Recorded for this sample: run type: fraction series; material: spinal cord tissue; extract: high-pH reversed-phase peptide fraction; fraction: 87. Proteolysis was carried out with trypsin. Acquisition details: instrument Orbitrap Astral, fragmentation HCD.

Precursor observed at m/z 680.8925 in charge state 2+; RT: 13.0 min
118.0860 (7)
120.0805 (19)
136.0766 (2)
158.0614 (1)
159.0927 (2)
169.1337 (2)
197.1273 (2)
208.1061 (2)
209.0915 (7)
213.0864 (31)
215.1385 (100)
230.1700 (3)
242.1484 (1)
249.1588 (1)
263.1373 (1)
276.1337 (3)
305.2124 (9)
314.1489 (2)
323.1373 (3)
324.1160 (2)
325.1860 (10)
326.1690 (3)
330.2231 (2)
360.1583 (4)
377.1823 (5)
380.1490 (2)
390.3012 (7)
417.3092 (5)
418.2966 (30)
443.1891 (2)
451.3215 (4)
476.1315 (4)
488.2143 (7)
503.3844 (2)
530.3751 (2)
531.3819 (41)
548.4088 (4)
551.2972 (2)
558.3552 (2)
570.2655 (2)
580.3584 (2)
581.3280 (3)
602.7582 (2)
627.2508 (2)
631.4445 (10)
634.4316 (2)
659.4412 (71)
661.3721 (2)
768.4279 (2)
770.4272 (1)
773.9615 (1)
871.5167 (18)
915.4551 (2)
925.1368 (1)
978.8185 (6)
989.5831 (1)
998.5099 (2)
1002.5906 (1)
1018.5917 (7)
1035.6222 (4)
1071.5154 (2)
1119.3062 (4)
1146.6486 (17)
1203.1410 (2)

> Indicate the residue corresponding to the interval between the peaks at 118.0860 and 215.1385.
They sit 97.0525 apart, and that matches proline (P) (residue mass 97.0528).

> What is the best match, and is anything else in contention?
1. [+304.2071]-LLQPDFQPV 0.99

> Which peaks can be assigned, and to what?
{"118.0860": "y1", "215.1385": "y2", "418.2966": "b1", "531.3819": "b2", "659.4412": "b3", "871.5167": "b5", "1018.5917": "b6", "1146.6486": "b7", "197.1273": "y2-18", "325.1860": "y3-18", "326.1690": "y3-17", "390.3012": "a1", "503.3844": "a2", "631.4445": "a3", "213.0864": "int(PD)", "242.1484": "int(LQ)", "276.1337": "int(FQ)", "488.2143": "int(QPDF)", "120.0805": "imm F", "305.2124": "whole tag"}

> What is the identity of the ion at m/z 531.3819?
Ion: b2. m/z: 531.3819. Corresponds to the first 2 residues (LL), charge 1+.

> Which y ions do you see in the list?
y1 and y2.

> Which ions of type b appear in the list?
b1, b2, b3, b5, b6 and b7.

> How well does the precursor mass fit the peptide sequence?
m/z (calc) = 680.8934; error = -1.4 ppm.